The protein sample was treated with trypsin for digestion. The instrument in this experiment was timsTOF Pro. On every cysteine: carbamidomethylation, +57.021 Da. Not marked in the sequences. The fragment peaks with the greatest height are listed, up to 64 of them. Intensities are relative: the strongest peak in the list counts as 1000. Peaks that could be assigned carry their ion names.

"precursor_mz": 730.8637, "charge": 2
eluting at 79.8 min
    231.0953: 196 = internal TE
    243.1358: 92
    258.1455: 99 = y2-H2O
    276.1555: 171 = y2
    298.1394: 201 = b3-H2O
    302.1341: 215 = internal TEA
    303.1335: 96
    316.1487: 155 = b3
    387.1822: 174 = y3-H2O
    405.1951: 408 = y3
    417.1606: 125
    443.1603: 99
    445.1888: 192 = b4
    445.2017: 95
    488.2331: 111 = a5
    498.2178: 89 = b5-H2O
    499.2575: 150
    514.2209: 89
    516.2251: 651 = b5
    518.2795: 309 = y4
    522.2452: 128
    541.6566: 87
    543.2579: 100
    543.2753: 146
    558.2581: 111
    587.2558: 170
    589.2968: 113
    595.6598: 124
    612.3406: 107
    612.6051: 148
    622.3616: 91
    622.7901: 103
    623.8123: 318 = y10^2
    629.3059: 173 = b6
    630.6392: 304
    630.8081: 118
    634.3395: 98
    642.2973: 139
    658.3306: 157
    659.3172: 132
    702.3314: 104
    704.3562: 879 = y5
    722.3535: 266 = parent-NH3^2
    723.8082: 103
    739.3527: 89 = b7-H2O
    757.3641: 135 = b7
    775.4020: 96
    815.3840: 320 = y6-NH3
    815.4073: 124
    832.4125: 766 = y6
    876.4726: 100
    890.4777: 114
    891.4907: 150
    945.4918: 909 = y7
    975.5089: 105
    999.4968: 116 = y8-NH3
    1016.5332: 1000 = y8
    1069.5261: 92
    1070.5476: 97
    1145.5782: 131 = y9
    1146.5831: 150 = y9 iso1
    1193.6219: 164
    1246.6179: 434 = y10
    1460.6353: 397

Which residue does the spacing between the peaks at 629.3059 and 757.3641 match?
The difference is 128.0582, which corresponds to glutamine (Q), residue mass 128.0586.

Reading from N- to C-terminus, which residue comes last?
The residue is lysine (K).

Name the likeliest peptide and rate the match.
DVTEAIQWIEEK
Conf.: secure

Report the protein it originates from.
Spectrin alpha chain, erythrocytic 1 (SPTA1, F1MMQ8), residues 271 to 282.

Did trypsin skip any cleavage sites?
None present.

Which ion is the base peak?
Ion: y8. m/z: 1016.5332. Corresponds to the last 8 residues (AIQWIEEK), charge 1+.

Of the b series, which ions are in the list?
b3, b4, b5, b6 and b7.